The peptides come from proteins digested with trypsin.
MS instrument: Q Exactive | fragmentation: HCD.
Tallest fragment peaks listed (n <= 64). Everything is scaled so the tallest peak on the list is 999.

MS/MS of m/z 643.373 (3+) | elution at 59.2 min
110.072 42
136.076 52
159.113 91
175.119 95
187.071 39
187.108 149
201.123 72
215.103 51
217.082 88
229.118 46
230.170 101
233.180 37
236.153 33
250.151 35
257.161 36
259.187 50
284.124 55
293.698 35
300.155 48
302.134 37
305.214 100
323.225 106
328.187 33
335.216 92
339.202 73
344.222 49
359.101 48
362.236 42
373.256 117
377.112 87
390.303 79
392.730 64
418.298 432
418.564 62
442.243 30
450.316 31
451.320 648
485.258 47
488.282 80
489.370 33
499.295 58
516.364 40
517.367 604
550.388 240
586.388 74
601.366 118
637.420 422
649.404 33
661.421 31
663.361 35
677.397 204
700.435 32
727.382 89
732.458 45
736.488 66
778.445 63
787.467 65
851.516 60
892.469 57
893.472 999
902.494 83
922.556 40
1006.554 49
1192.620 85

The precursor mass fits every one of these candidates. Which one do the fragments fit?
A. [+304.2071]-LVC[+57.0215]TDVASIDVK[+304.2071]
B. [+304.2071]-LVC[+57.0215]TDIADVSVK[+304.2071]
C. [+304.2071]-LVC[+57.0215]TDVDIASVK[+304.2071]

B: [+304.2071]-LVC[+57.0215]TDIADVSVK[+304.2071]. Counting the matched b and y ions gives 7 for A, 13 for B and 8 for C.

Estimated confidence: firm
Fragment ions:
893.472 → b5
451.320 → y1
517.367 → b2
418.298 → b1
637.420 → y3
550.388 → y2
677.397 → b3
187.108 → int. VS
305.214 → whole tag
159.113 → int. VS-28
217.082 → int. TD
377.112 → int. C[+57.0215]TD
1192.620 → b8
390.303 → a1
201.123 → int. DI-28
736.488 → y4
778.445 → b4
851.516 → y5
284.124 → int. DVS-18
215.103 → int. DV
1006.554 → b6
300.155 → int. DIA
359.101 → int. C[+57.0215]TD-18
229.118 → int. DI
922.556 → y6
187.071 → int. AD
302.134 → int. DVS
489.370 → a2
649.404 → a3